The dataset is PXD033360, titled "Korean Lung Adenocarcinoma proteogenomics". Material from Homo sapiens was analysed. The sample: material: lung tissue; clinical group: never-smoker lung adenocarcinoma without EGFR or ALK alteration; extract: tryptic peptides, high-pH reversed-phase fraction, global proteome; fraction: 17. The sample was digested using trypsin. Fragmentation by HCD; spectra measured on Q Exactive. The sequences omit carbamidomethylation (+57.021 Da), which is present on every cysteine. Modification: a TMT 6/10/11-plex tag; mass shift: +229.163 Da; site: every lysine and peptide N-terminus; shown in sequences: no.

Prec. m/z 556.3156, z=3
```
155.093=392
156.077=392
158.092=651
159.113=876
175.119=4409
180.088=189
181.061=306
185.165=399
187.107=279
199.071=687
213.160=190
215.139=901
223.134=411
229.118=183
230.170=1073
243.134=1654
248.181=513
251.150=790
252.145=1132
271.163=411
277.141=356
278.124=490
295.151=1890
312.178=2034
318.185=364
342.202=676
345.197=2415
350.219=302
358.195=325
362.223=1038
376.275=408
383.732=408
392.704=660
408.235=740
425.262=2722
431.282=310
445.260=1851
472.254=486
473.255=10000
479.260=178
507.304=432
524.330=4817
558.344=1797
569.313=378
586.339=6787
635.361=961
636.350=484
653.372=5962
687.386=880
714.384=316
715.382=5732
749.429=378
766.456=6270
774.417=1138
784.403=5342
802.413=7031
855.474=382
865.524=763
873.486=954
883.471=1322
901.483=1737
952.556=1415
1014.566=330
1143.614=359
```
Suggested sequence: DQLESVLEVLHR
Match confidence: 0.99
PTMs: only the fixed ones
Calculated mass: 1665.9253 Da
Precursor mass error: -0.2 ppm
Share of listed intensity explained: 91%
Bond coverage: 11 of 11
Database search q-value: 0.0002
Source protein: Pleckstrin homology domain-containing family A member 7 (PLEKHA7, Q6IQ23)
Observed mass: 1665.925 Da
Peaks accounted for: y1-NH3 = 158.092; int SV-CO = 159.113; y1 = 175.119; int VL-CO = 185.165; int SV = 187.107; int VL = 213.160; int LE-CO = 215.139; int EV = 229.118; whole tag = 230.170; int LE = 243.134; int LH = 251.150; y2-NH3 = 295.151; y2 = 312.178; y5-H2O(2+) = 318.185; int VLE = 342.202; b1 = 345.197; int VLH = 350.219; y6(2+) = 383.732; y3-NH3 = 408.235; y3 = 425.262; a2 = 445.260; b2 = 473.255; int EVLH = 479.260; y4-NH3 = 507.304; y4 = 524.330; a3 = 558.344; b3-NH3 = 569.313; b3 = 586.339; y5-H2O = 635.361; y5-NH3 = 636.350; y5 = 653.372; a4 = 687.386; b4 = 715.382; y6-NH3 = 749.429; y6 = 766.456; a5 = 774.417; b5-H2O = 784.403; b5 = 802.413; y7 = 865.524; a6 = 873.486; b6-H2O = 883.471; b6 = 901.483; y8 = 952.556; b7 = 1014.566; b8 = 1143.614